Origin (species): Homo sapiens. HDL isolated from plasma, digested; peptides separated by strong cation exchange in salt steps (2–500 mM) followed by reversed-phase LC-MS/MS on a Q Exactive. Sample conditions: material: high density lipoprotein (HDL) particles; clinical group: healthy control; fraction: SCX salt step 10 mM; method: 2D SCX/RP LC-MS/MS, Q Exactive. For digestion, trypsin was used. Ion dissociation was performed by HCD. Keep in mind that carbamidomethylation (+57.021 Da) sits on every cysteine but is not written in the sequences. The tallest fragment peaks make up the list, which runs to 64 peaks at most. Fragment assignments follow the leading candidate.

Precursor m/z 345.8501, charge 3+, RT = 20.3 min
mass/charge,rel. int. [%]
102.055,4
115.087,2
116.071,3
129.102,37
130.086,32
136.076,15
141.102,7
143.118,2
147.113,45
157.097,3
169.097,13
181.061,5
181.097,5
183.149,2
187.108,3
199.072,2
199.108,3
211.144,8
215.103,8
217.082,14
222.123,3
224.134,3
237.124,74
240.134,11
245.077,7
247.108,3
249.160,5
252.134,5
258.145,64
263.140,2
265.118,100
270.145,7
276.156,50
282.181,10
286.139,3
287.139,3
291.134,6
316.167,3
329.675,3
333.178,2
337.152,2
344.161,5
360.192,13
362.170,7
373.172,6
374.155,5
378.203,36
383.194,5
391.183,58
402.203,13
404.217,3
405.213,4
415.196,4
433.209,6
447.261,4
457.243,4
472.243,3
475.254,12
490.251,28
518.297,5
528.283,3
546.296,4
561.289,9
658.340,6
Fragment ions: [(147.113, "y1 +K"), (276.156, "y2 +E"), (391.183, "y3 +D"), (490.251, "y4 +V"), (561.289, "y5 +A"), (658.340, "y6 +P"), (329.675, "y6²⁺"), (265.118, "b2 +TY"), (378.203, "b3 +L"), (475.254, "b4 +P"), (546.296, "b5 +A"), (129.102, "y1-H2O"), (130.086, "y1-NH3"), (258.145, "y2-H2O"), (373.172, "y3-H2O"), (374.155, "y3-NH3"), (472.243, "y4-H2O"), (247.108, "b2-H2O"), (360.192, "b3-H2O"), (457.243, "b4-H2O"), (528.283, "b5-H2O"), (237.124, "a2"), (447.261, "a4"), (518.297, "a5"), (141.102, "int PA-CO"), (169.097, "int PA"), (183.149, "int LP-CO"), (187.108, "int VD-CO"), (211.144, "int LP"), (215.103, "int VD"), (217.082, "int DE-CO"), (245.077, "int DE"), (282.181, "int LPA"), (286.139, "int AVD"), (383.194, "int PAVD"), (102.055, "immonium E"), (136.076, "immonium Y")]
Putative peptide: TYLPAVDEK (prob. 99%)
PTMs: none
Formula: C47H74N10O16
Mass error: +0.0 ppm
Cleavages seen: 7 of 8
Species: Homo sapiens
Precursor neutral mass: 1034.528 Da
Order taken from the database: T1-Y2